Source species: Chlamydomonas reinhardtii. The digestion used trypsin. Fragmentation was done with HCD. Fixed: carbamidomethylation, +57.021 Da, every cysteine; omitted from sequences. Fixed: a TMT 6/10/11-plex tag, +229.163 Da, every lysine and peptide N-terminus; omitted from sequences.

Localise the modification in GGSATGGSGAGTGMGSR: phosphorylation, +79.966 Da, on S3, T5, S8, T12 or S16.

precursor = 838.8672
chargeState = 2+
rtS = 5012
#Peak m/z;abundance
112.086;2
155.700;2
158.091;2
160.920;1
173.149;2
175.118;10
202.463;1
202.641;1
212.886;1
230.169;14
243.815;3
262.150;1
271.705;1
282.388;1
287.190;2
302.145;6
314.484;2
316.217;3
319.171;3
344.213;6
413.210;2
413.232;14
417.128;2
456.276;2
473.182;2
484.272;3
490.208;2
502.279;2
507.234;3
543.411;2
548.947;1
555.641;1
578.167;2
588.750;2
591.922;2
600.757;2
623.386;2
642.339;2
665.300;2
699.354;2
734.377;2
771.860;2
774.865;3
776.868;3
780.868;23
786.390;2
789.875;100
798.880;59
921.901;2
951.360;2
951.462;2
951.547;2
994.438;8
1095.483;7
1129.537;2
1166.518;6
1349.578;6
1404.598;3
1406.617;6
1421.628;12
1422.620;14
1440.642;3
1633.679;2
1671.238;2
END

S3, not T5, is consistent with y13 at 1095.483 and y14 at 1166.518. When tested against y13 at 1095.483 and y14 at 1166.518, the placement at S3 holds and the placement at S8 does not. Take y12 at 994.438, y13 at 1095.483 and y14 at 1166.518: this evidence fits S3 and not T12. The modification is on S3: GGS[Phospho]ATGGSGAGTGMGSR.

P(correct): 99%
Peak labels: 112.086 imm(R-NH3), 158.091 y1-NH3, 175.118 y1, 230.169 intact tag, 262.150 y2, 287.190 b1, 302.145 y3-NH3, 316.217 a2, 319.171 y3, 344.213 b2, 413.232 b3-H3PO4, 484.272 b4-H3PO4, 490.208 y5-NH3, 507.234 y5, 642.339 b6-H3PO4, 665.300 y7, 699.354 b7-H3PO4, 786.390 b8-H3PO4, 789.875 precursor-H3PO4(2+), 994.438 y12, 1095.483 y13, 1129.537 b13-H3PO4, 1166.518 y14